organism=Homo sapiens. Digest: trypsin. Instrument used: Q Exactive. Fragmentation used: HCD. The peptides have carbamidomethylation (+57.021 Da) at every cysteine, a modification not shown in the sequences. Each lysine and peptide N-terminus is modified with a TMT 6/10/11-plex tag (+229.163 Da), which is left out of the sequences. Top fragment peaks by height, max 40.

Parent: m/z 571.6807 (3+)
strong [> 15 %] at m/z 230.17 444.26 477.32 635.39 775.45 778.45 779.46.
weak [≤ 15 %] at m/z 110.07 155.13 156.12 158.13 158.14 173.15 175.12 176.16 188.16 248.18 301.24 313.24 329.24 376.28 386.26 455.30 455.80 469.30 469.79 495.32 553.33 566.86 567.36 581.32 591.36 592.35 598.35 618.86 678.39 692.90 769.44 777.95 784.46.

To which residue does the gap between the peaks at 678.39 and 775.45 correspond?
Gap 97.06: proline (P), residue mass 97.05.

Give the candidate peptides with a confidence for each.
VDHKPSNTK
Estimated confidence: high, 99%
Also possible: none in contention

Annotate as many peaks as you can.
376.28 is y(1) | 477.32 is y(2) | 591.36 is y(3) | 678.39 is y(4) | 775.45 is y(5) | 566.86 is y(6)²⁺ | 635.39 is y(7)²⁺ | 692.90 is y(8)²⁺ | 329.24 is b(1) | 444.26 is b(2) | 581.32 is b(3) | 469.79 is b(4)²⁺ | 618.86 is b(7)²⁺ | 301.24 is a(1) | 553.33 is a(3) | 495.32 is internal HK | 110.07 is Imm-H | 230.17 is cleaved tag | 567.36 is y(6)²⁺ M+1

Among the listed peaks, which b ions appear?
b1, b2, b3, b4 and b7.

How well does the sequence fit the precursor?
The theoretical m/z is 571.6803, which gives an error of +0.8 ppm.

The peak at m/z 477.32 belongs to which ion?
At m/z 477.32 the ion is y(2), which denotes the last 2 residues (TK), charge 1+.

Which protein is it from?
Immunoglobulin heavy constant gamma 2 (IGHG2, P01859), residues 85 to 93; it is shared, with other genes numbering 1.